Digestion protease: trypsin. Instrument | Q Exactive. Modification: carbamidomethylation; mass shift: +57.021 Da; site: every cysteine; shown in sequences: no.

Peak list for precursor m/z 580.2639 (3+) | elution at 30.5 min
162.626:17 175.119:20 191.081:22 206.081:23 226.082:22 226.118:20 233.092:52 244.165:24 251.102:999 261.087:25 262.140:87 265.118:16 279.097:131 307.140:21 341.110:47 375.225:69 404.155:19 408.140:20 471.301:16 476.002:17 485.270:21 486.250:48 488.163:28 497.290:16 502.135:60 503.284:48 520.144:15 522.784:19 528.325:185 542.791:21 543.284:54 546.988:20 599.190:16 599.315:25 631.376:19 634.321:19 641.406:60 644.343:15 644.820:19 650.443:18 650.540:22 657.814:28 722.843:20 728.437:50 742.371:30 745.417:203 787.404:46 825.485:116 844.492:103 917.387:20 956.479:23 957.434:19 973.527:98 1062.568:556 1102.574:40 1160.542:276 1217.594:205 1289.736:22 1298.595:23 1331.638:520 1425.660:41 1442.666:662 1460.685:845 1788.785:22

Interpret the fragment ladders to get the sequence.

In neutral form, the 3+ precursor at m/z 580.2639 has a mass of 1737.770 Da.

y ladder, starting at 19.018 for water plus a proton, read from the C-terminus:
y2 262.140: +243.122 = possibly D + K, or R + S (order not shown)
y3 375.225: +113.085 = L/I
y4 503.284: +128.059 = Q
y5 631.376: +128.092 = K
y6 745.417: +114.041 = N
y7 844.492: +99.075 = V
y8 973.527: +129.035 = E
y9 1102.574: +129.047 = E
y10 1217.594: +115.020 = D
y11 1331.638: +114.044 = N
y12 1460.685: +129.047 = E
Interval from the last y ion to the full peptide (MH+): 278.09 = possibly D + Y, or F + M, or M + M(+15.99) (order not shown)

Reading the b ions from the N-terminus, with a proton (1.007) as the start:
b2 279.097: +278.090 = possibly D + Y, or F + M, or M + M(+15.99) (order not shown)
b3 408.140: +129.043 = E

Together the steps give (278.090 Da)ENDEEVNKQL(243.122 Da), with each open stretch written as its mass. L is written for L/I.

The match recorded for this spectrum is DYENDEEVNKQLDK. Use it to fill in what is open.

- DY: calculated 278.090, observed 278.090
- DK: calculated 243.122, observed 243.122
Calculated mass 1737.769 Da; observed 1737.770 Da.

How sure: 99%
Peak assignments: 251.102 = a(2)+; 261.087 = b(2)-H2O+; 262.140 = y(2)+; 279.097 = b(2)+; 375.225 = y(3)+; 408.140 = b(3)+; 485.270 = y(4)-H2O+; 486.250 = y(4)-NH3+; 488.163 = int(ENDE); 503.284 = y(4)+; 542.791 = y(9)-H2O++; 543.284 = y(9)-NH3++; 631.376 = y(5)+; 657.814 = y(11)-NH3++; 745.417 = y(6)+; 844.492 = y(7)+; 973.527 = y(8)+; 1102.574 = y(9)+; 1217.594 = y(10)+; 1331.638 = y(11)+; 1442.666 = y(12)-H2O+; 1460.685 = y(12)+